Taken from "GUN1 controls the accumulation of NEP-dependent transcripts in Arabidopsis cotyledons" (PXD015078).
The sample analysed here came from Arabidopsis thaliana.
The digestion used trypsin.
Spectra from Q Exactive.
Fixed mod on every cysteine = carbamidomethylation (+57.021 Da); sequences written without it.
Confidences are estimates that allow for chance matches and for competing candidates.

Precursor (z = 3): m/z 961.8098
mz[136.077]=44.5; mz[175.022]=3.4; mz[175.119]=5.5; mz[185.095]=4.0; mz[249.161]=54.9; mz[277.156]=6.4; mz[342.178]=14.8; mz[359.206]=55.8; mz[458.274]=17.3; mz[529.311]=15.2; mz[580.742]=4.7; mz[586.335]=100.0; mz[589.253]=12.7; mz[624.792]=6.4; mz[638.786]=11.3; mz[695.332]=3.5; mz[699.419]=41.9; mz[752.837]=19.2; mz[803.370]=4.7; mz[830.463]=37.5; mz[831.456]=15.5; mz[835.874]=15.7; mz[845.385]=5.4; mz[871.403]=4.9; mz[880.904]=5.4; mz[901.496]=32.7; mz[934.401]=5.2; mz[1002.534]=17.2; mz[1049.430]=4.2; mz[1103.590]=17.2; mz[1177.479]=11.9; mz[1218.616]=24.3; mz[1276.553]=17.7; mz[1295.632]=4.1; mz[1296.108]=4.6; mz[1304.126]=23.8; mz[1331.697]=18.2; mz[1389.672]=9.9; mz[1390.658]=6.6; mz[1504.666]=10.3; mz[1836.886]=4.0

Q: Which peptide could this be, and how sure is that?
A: YIPSNTFSHYDQVLDTTAMLGAVPSR (0.99)

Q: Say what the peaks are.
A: imm. Y 136.077 | y1 175.119 | a2 249.161 | b2 277.156 | y3-NH3 342.178 | y3 359.206 | y4 458.274 | y5 529.311 | y6 586.335 | y7 699.419 | y8 830.463 | y9 901.496 | y10 1002.534 | y11 1103.590 | y12 1218.616 | y24-NH3 2+ 1295.632 | y24 2+ 1304.126 | y13 1331.697

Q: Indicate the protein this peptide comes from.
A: 5-methyltetrahydropteroyltriglutamate--homocysteine methyltransferase 2 (MS2, Q9SRV5), residues 56 to 81; it is shared, with other genes numbering 1.

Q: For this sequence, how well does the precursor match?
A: Against the calculated m/z of 961.8042, the error is +5.8 ppm.